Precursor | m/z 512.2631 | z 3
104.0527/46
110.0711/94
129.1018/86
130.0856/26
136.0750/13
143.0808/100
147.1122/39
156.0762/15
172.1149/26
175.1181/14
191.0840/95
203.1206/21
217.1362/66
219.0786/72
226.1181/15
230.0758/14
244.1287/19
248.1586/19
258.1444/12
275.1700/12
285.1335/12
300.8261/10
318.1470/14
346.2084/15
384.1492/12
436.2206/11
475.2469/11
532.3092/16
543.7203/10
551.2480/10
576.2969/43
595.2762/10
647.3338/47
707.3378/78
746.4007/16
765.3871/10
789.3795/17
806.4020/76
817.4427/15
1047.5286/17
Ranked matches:
* MIDKTEAVDANTVK, probability 90%
Modified residues: none
Formula: C64H111N17O24S
Theoretical neutral mass: 1533.7709 Da
Observed mass: 1533.767 Da
Annotation: 147.1122 = y1+ | 532.3092 = y5+ | 647.3338 = y6+ | 746.4007 = y7+ | 817.4427 = y8+ | 1047.5286 = y10+ | 789.3795 = b7+ | 129.1018 = y1-H2O+ | 130.0856 = y1-NH3+ | 258.1444 = y5-NH3++ | 217.1362 = a2+ | 104.0527 = immonium M
Probably mixed in: SMVMTEAQK/2 at m/z 512.74, with 219.0786 = b2+ | 275.1700 = y2+ | 318.1470 = b3+ | 346.2084 = y3+ | 475.2469 = y4+ | 576.2969 = y5+ | 707.3378 = y6+ | 806.4020 = y7+

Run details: Protein cleavage by trypsin. Tandem mass spectra were obtained on Q Exactive HF.